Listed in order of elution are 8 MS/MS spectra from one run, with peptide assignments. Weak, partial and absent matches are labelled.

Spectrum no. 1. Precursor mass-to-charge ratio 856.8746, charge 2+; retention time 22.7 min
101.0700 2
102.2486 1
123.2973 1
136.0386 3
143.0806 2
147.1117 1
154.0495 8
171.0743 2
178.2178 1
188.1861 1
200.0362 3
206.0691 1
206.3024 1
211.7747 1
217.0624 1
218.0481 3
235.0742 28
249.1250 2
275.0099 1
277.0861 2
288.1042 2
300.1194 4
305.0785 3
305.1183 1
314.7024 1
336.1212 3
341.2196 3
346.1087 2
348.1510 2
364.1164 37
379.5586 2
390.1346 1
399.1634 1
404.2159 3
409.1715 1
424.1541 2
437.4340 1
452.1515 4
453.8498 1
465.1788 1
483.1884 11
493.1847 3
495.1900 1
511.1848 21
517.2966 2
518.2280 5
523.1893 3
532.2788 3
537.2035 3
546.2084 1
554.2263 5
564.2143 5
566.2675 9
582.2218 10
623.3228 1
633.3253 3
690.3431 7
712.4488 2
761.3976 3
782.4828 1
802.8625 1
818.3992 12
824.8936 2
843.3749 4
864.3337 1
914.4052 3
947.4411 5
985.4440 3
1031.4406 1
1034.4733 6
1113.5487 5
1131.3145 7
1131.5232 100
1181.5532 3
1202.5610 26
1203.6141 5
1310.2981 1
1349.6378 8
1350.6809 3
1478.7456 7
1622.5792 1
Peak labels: 147.1117 is y1, 404.2159 is y4, 633.3253 is y6, 690.3431 is y7, 818.3992 is y9, 947.4411 is y10, 1034.4733 is y11, 1131.5232 is y12, 566.2675 is y12++, 1202.5610 is y13, 1349.6378 is y14, 235.0742 is b2, 364.1164 is b3, 511.1848 is b4, 582.2218 is b5, 171.0743 is b2-CH4SO, 217.0624 is b2-H2O, 300.1194 is b3-CH4SO, 346.1087 is b3-H2O, 564.2143 is b5-H2O, 336.1212 is a3, 483.1884 is a4, 554.2263 is a5, 143.0806 is int(AA), 277.0861 is int(M[Oxidation]E), 424.1541 is int(M[Oxidation]EF), 495.1900 is int(M[Oxidation]EFA), 101.0700 is imm(Q)
Sequence: SM[Oxidation]EFAPSEGAGTQDAAK
Confidence: high
PTMs: oxidation on M2

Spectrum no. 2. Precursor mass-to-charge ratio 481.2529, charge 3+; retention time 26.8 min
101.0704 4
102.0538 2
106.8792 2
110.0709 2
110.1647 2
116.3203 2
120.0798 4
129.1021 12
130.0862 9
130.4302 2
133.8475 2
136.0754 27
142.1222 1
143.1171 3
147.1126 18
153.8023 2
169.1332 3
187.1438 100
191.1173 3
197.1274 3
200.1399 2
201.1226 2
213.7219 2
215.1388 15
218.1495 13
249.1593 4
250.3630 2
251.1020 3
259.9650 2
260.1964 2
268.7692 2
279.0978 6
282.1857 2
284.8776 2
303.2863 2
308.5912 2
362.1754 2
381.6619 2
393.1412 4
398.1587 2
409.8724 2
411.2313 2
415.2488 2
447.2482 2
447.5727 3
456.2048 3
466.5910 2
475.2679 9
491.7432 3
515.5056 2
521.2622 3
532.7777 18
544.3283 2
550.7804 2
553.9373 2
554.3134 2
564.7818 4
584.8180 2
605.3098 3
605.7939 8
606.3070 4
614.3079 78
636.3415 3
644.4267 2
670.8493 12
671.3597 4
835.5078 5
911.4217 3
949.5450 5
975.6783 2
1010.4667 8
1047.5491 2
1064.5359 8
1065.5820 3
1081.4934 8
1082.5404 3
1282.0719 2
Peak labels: 147.1126 is y1, 218.1495 is y2, 475.2679 is y8++, 532.7777 is y9++, 614.3079 is y10++, 409.8724 is y10+++, 670.8493 is y11++, 447.5727 is y11+++, 215.1388 is b2, 129.1021 is y1-H2O, 130.0862 is y1-NH3, 200.1399 is y2-H2O, 201.1226 is y2-NH3, 605.7939 is y10-NH3++, 197.1274 is b2-H2O, 187.1438 is a2, 251.1020 is int(YD-CO), 279.0978 is int(YD), 393.1412 is int(YDN), 101.0704 is imm(Q), 136.0754 is imm(Y)
Sequence: TLYDNYQRAVAK
Confidence: high
PTMs: none

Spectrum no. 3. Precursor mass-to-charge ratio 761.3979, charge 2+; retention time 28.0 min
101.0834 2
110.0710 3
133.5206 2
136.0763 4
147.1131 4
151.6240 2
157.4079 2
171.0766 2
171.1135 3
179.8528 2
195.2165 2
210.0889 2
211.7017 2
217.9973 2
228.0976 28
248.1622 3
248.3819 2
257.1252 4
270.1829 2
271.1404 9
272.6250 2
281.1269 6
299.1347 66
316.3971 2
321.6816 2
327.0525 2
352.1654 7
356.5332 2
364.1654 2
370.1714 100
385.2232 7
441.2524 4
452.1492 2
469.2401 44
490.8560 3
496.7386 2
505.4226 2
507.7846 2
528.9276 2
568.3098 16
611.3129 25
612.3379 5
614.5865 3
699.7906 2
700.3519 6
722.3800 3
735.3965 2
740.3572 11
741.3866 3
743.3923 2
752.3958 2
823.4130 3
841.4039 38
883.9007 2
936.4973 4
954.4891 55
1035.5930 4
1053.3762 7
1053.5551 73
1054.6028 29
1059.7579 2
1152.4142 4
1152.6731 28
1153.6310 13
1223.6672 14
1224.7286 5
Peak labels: 147.1131 is y1, 248.1622 is y2, 385.2232 is y3, 611.3129 is y5, 740.3572 is y6, 841.4039 is y7, 954.4891 is y8, 1053.5551 is y9, 1223.6672 is y11, 612.3379 is y11++, 171.0766 is b2, 228.0976 is b3, 299.1347 is b4, 370.1714 is b5, 469.2401 is b6, 568.3098 is b7, 210.0889 is b3-H2O, 281.1269 is b4-H2O, 352.1654 is b5-H2O, 271.1404 is a4, 752.3958 is precursor-H2O++, 171.1135 is int(AV), 257.1252 is int(GGAA), 270.1829 is int(AVV), 110.0710 is imm(H)
Sequence: [Acetyl]-AGGAAVVITEPEHTK
Confidence: high
PTMs: acetylation on the N-terminus

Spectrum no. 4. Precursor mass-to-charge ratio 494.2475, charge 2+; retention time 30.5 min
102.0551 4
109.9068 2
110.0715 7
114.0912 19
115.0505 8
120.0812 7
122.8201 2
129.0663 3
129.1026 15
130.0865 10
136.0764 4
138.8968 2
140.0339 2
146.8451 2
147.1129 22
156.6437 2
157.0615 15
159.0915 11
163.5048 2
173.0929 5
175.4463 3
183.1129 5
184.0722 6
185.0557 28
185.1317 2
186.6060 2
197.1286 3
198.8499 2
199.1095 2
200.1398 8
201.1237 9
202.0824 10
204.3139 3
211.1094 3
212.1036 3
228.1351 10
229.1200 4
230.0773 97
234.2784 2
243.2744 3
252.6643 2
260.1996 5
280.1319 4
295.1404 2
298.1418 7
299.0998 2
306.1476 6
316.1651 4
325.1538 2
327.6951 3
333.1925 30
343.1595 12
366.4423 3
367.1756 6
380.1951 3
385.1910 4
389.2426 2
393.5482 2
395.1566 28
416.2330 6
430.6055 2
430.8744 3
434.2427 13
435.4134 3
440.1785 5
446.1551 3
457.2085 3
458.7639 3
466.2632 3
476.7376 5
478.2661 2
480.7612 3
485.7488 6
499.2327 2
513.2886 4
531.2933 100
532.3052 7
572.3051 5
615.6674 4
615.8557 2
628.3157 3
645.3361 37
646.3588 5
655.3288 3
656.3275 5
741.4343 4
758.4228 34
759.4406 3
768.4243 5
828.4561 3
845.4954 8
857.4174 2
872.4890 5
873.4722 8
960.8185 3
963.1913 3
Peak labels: 147.1129 is y1, 333.1925 is y2, 434.2427 is y3, 531.2933 is y4, 645.3361 is y5, 758.4228 is y6, 230.0773 is b2, 343.1595 is b3, 457.2085 is b4, 129.1026 is y1-H2O, 130.0865 is y1-NH3, 316.1651 is y2-NH3, 416.2330 is y3-H2O, 628.3157 is y5-NH3, 325.1538 is b3-H2O, 440.1785 is b4-NH3, 202.0824 is a2, 199.1095 is int(PT), 200.1398 is int(LN-CO), 201.1237 is int(N[Deamidated]L-CO), 212.1036 is int(NP), 228.1351 is int(LN), 229.1200 is int(N[Deamidated]L), 499.2327 is int(NPTW), 159.0915 is imm(W)
Sequence: NN[Deamidated]LNPTWK
Confidence: medium
Close rivals: N[Deamidated]NLNPTWK [very low]
The doubt is over which residue is modified.

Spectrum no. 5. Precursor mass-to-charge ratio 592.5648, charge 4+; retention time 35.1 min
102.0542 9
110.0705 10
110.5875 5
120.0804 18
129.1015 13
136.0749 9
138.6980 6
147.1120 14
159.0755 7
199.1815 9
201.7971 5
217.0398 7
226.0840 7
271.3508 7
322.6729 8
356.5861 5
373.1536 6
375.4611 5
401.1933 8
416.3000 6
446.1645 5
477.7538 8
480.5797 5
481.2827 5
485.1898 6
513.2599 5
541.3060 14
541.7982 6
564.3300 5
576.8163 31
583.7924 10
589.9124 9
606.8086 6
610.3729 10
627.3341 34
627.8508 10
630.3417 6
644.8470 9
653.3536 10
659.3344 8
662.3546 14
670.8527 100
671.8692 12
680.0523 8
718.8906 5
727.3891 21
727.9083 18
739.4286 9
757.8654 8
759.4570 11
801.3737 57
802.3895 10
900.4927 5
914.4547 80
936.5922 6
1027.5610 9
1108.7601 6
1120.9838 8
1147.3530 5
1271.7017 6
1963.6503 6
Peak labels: 147.1120 is y1, 416.3000 is y3, 759.4570 is y7, 541.3060 is y10++, 576.8163 is y11++, 627.3341 is y12++, 670.8527 is y13++, 727.3891 is y14++, 801.3737 is b7, 401.1933 is b7++, 914.4547 is b8, 1027.5610 is b9, 129.1015 is y1-H2O, 662.3546 is y13-NH3++, 718.8906 is y14-NH3++, 159.0755 is a2, 102.0542 is imm(E), 110.0705 is imm(H)
Sequence: DAERSLELISTAANHSNAAIRK
Confidence: fairly high
PTMs: none

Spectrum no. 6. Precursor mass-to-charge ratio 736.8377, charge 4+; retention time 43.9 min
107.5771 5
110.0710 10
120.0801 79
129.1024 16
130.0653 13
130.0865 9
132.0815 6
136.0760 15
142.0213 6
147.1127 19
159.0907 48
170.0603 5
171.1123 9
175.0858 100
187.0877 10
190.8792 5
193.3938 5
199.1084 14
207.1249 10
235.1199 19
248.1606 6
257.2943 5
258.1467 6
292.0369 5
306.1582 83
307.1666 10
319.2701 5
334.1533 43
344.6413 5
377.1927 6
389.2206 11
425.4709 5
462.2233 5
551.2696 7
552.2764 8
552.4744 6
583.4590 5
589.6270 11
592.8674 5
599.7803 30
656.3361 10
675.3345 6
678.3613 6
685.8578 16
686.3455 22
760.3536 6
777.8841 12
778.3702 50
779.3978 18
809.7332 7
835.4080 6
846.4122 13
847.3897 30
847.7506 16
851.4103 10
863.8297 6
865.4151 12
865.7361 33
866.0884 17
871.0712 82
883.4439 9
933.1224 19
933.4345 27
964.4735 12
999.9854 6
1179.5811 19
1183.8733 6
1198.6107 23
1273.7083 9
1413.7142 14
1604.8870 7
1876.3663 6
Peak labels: 147.1127 is y1, 389.2206 is y3, 552.2764 is y4, 778.3702 is y6, 551.2696 is y8++, 599.7803 is y9++, 656.3361 is y10++, 777.8841 is y13++, 760.3536 is y20+++, 847.3897 is y22+++, 871.0712 is y23+++, 334.1533 is b2, 933.4345 is b24+++, 129.1024 is y1-H2O, 130.0865 is y1-NH3, 258.1467 is y2-NH3, 306.1582 is a2, 377.1927 is a3, 171.1123 is int(GL), 207.1249 is int(PH-CO), 235.1199 is int(PH), 110.0710 is imm(H), 120.0801 is imm(F), 136.0760 is imm(Y), 159.0907 is imm(W)
Sequence: FWANFARN[Deamidated]GNPNGEGLPHWPEYNQK
Confidence: low
Close rivals: FWANFARNGNPN[Deamidated]GEGLPHWPEYNQK [very low]; FWANFARNGN[Deamidated]PNGEGLPHWPEYNQK [very low]; FWAN[Deamidated]FARNGNPNGEGLPHWPEYNQK [very low]
The doubt is over which residue is modified.

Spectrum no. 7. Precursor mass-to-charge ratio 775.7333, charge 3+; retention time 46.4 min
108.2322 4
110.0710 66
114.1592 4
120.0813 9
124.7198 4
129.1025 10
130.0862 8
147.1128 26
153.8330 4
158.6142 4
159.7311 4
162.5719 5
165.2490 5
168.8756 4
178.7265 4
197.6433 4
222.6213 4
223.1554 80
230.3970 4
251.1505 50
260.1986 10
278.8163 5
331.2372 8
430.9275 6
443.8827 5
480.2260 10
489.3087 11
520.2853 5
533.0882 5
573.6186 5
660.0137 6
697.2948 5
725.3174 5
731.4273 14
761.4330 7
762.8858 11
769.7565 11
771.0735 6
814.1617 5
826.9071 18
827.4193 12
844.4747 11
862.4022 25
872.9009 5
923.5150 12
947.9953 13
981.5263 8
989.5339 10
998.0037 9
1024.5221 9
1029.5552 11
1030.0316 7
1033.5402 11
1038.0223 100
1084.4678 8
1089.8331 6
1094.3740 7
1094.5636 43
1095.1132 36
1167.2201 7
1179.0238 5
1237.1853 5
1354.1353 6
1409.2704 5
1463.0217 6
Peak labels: 147.1128 is y1, 260.1986 is y2, 331.2372 is y3, 489.3087 is y5, 1038.0223 is y20++, 1094.5636 is y21++, 251.1505 is b2, 480.2260 is b4, 862.4022 is b16++, 129.1025 is y1-H2O, 130.0862 is y1-NH3, 223.1554 is a2, 110.0710 is imm(H), 120.0813 is imm(F)
Sequence: HINDSAPEVRDAAFEALGTALK
Confidence: fairly high
PTMs: none

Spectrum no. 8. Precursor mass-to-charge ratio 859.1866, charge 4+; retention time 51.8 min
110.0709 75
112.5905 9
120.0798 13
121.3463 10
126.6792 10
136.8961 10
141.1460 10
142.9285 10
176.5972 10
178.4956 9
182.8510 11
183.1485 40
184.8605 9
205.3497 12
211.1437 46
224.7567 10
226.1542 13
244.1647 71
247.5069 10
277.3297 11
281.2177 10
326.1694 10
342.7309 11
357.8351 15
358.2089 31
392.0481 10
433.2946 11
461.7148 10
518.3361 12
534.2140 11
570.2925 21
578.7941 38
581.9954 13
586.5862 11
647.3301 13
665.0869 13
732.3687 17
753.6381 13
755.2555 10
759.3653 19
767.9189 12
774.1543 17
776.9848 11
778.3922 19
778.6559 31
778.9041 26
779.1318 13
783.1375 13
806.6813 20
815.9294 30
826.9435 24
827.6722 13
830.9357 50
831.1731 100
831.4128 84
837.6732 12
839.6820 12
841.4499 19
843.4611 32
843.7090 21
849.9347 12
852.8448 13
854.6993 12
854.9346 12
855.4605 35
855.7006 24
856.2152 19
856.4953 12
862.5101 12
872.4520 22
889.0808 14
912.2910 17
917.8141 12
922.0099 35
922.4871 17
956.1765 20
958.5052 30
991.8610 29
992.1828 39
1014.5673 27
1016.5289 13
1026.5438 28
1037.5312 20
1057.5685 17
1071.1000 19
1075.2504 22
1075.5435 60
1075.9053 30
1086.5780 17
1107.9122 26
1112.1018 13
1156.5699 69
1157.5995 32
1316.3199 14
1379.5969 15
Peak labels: 244.1647 is y2, 358.2089 is y3, 570.2925 is y5, 831.4128 is y7, 1156.5699 is y10, 578.7941 is y10++, 647.3301 is y11++, 732.3687 is y19+++, 1037.5312 is y26+++, 778.3922 is y26++++, 211.1437 is b2, 872.4520 is b14++, 226.1542 is y2-H2O, 183.1485 is a2, 854.6993 is precursor-H2O++++, 854.9346 is precursor-NH3++++, 110.0709 is imm(H), 120.0798 is imm(F)
Sequence: IPLHTVRQFFM[Oxidation]EDIVLANHPDIFNPDNPK
Confidence: fairly high
PTMs: oxidation on M11

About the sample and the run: The analysed material came from Homo sapiens. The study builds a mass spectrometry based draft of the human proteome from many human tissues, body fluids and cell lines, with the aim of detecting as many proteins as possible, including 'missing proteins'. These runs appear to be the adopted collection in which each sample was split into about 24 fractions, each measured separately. Proteolytic enzyme: trypsin. Fragmentation was done with HCD.